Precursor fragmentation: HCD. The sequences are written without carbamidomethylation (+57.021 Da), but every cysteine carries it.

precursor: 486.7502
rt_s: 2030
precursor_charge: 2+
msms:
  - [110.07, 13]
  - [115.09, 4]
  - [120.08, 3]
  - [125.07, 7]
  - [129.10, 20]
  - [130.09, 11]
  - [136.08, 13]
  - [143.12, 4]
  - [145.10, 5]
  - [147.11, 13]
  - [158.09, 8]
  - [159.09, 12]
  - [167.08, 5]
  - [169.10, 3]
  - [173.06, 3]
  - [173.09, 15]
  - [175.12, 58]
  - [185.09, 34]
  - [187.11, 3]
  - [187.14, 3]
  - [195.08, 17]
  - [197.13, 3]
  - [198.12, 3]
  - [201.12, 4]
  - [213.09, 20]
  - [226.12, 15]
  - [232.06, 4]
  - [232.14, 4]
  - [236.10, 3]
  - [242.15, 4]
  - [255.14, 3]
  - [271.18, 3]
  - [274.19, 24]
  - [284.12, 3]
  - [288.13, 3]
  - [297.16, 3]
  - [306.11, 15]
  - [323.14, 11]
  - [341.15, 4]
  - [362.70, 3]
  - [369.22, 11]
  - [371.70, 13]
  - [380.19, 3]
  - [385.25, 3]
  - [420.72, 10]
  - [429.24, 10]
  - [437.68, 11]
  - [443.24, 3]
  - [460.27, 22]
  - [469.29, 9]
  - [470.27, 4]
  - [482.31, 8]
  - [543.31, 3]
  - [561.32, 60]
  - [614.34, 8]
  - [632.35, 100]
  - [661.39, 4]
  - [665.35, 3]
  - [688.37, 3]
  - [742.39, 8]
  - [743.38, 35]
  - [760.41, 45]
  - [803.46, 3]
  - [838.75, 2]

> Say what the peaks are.
175.12 y1 +R; 274.19 y2 +V; 460.27 y3 +W; 561.32 y4 +T; 632.35 y5 +A; 760.41 y6 +Q; 429.24 y7^2 +P; 213.09 b2 +DP; 341.15 b3 +Q; 158.09 y1-NH3; 443.24 y3-NH3; 543.31 y4-H2O; 614.34 y5-H2O; 743.38 y6-NH3; 371.70 y6-H2O^2; 420.72 y7-NH3^2; 195.08 b2-H2O; 323.14 b3-H2O; 185.09 a2; 145.10 internal-AT-CO; 173.09 internal-AT; 198.12 internal-PQ-CO; 226.12 internal-PQ; 288.13 internal-TW; 297.16 internal-PQA; 159.09 Imm-W

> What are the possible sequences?
DPQATWVR
Reliability: 99%

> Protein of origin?
Cytokine SCM-1 beta (XCL2, Q9UBD3), residues 71 to 78; it is shared, with other genes numbering 1.